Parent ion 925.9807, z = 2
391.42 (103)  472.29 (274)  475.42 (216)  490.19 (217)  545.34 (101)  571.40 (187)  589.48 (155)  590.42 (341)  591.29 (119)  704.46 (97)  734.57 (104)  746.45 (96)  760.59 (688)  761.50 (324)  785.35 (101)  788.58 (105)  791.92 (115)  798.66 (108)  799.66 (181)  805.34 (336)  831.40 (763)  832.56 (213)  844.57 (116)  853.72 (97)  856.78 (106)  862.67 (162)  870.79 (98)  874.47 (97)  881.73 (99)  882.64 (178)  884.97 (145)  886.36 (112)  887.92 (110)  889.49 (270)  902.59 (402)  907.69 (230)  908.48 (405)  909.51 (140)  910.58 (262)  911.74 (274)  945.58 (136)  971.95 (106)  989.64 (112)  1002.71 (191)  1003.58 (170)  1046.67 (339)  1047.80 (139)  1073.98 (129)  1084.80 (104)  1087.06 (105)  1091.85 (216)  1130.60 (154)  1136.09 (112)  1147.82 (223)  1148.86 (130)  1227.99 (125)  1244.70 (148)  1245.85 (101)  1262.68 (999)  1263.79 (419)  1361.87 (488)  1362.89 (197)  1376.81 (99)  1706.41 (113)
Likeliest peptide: AGFTLVDTGSAAGLDGSIAK, secure, 99%
Molecular formula: C80H131N21O29; Monoisotopic mass: 1849.9422 Da; Mass error: +2.5 ppm; Share of listed intensity explained: 62%; Bonds covered: 10 of 19; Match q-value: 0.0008; Precursor neutral mass: 1849.947 Da
Identified fragments: 472.29 b5-H2O | 475.42 y5 | 490.19 b5 | 571.40 b6-H2O | 589.48 b6 | 590.42 y6 | 591.29 y6 M+1 | 704.46 b7 | 760.59 y8 | 761.50 y8 M+1 | 788.58 y17(2+) or b8-NH3 | 805.34 b8 | 831.40 y9 | 832.56 y9 M+1 | 844.57 b9-H2O | 862.67 b9 | 902.59 y10 | 989.64 y11 | 1002.71 b11-H2O | 1046.67 y12 | 1047.80 y12 M+1 | 1130.60 b13-H2O or y13-NH3 | 1147.82 y13 | 1148.86 y13 M+1 | 1262.68 y14 | 1263.79 y14 M+1 | 1361.87 y15 | 1362.89 y15 M+1 | 1376.81 b15

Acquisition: Digestion enzyme: trypsin. Spectra from LTQ Orbitrap Elite. Fragment masses are of low resolution, good to about 0.5 m/z.